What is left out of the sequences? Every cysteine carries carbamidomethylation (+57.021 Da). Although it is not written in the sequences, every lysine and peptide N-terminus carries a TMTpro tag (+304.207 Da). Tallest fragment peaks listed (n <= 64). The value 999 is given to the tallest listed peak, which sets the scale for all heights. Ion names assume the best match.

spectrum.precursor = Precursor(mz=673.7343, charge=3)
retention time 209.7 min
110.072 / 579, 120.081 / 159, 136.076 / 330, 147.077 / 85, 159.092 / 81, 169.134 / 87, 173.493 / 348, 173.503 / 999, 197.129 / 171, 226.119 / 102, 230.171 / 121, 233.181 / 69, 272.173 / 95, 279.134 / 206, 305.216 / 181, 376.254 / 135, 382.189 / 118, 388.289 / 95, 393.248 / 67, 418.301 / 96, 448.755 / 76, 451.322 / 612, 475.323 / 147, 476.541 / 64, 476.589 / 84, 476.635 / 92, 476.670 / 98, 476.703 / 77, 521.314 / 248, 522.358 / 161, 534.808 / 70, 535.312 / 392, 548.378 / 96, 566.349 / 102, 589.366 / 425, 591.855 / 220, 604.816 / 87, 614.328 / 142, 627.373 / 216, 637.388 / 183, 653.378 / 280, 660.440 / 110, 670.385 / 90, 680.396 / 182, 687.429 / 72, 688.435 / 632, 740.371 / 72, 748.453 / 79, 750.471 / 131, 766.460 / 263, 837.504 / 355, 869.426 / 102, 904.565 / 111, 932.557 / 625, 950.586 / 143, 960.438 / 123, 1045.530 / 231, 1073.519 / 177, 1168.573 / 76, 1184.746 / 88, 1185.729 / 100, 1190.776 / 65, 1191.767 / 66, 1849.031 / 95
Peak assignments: [(451.322, "y1"), (566.349, "y2"), (653.378, "y3"), (766.460, "y4"), (837.504, "y5"), (950.586, "y6"), (376.254, "b1"), (475.323, "b2"), (589.366, "b3"), (688.435, "b4"), (932.557, "b6"), (535.312, "b7^2"), (591.855, "b8^2"), (627.373, "b9^2"), (748.453, "y4-H2O"), (660.440, "a4"), (904.565, "a6"), (169.134, "int(VP-CO)"), (197.129, "int(VP)"), (382.189, "int(PFH)"), (110.072, "immonium H"), (120.081, "immonium F"), (305.216, "intact tag")]
Candidates, best first: {"AVNVPFHLALSDK": "99%"}
Mods: only the fixed ones
Molecular formula: C81[13C]14H153N19[15N]4O24
Calculated monoisotopic mass: 2018.1810 Da
Backbone bonds with an ion: 11 of 12
From protein: Rab3 GTPase-activating protein non-catalytic subunit (Rab3gap2, Q8BMG7)
Order not shown by the fragments: P5-F6

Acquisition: Species sampled: Mus musculus. The protease used was trypsin. The mass spectrometer used was Orbitrap Fusion, with HCD as the fragmentation method.